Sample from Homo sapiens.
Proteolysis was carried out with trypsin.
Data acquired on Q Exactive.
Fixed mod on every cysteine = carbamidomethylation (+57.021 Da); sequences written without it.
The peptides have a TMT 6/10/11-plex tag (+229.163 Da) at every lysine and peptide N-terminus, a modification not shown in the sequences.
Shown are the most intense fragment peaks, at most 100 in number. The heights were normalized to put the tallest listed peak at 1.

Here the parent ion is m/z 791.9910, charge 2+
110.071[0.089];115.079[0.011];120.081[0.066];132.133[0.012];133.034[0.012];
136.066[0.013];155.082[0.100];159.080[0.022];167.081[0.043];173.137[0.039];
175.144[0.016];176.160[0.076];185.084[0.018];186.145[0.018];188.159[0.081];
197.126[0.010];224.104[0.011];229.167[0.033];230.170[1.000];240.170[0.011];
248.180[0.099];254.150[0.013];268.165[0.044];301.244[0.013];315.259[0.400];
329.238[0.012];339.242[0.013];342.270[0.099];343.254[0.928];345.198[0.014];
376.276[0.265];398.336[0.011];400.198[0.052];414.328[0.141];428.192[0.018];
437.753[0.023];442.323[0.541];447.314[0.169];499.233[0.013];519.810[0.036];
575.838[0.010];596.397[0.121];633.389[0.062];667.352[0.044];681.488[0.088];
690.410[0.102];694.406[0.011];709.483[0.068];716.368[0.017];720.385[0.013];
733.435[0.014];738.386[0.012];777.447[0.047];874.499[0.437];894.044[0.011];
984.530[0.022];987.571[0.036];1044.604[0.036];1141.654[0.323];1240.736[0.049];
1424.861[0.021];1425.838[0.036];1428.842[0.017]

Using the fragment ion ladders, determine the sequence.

The precursor m/z of 791.9910 at charge 2+ translates to a neutral mass of 1581.967 Da.

The y ions, taken from the C-terminus, build up from water plus a proton (19.018):
y1 376.276: +357.258 = K(+229.16)
y2 447.314: +71.038 = A
y3 633.389: +186.075 = W
y4 690.410: +57.021 = G
y5 777.447: +87.037 = S
y6 874.499: +97.052 = P
y8 1044.604: +170.105 = maybe A + V, or G + L/I; order not shown
y9 1141.654: +97.050 = P
y10 1240.736: +99.082 = V
Final y -> MH+: 342.24 = L/I with the terminal +229.16

b ions: N-terminus first, starting mass one proton (1.007):
b1 343.254: +342.247 = L/I with the terminal +229.16
b2 442.323: +99.069 = V
b4 596.397: +154.074 = maybe G + P; order not shown
b5 709.483: +113.086 = L/I

The complement of y 1044.604 lies 57.02 from b 596.397: G

The matching peptide is IVPGLPSGWAK; 1581.965 Da is its calculated mass. The ladders do not distinguish L from I.

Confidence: high
Identified fragments: intact tag 230.170, b1 343.254, b2 442.323, y6 874.499, a1 315.259, y9 1141.654, y1 376.276, y2 447.314, a2 414.328, b4 596.397, y4 690.410, int PG 155.082, a5 681.488, b5 709.483, y3 633.389, y10 1240.736, y5 777.447, int PGL 268.165, y8 1044.604, y6 2+ 437.753, int PSGW 428.192, int VPG 254.150, int PSGWA 499.233